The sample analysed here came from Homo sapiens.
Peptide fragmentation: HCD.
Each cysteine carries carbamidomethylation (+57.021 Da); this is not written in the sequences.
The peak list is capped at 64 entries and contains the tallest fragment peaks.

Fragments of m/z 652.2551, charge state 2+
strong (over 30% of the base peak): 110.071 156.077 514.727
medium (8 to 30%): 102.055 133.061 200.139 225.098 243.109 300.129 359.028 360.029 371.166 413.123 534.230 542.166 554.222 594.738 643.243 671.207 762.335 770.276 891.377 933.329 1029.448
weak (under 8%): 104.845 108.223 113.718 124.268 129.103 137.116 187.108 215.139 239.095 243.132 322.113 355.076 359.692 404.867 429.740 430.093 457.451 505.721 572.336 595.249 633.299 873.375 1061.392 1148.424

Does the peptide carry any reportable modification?
The answer is no.

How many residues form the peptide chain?
11 residues.

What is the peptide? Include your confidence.
1. DCHEEVYAGSH: very strong

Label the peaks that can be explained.
156.077 [y1]; 243.109 [y2]; 300.129 [y3]; 371.166 [y4]; 534.230 [y5]; 633.299 [y6]; 762.335 [y7]; 891.377 [y8]; 514.727 [y9(2+)]; 594.738 [y10(2+)]; 413.123 [b3]; 542.166 [b4]; 671.207 [b5]; 770.276 [b6]; 933.329 [b7]; 1061.392 [b9]; 1148.424 [b10]; 225.098 [y2-H2O]; 873.375 [y8-H2O]; 505.721 [y9-H2O(2+)]; 643.243 [p-H2O(2+)]; 102.055 [imm E]; 110.071 [imm H]

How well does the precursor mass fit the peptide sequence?
From the calculated m/z, 652.2540, an error of +1.6 ppm follows.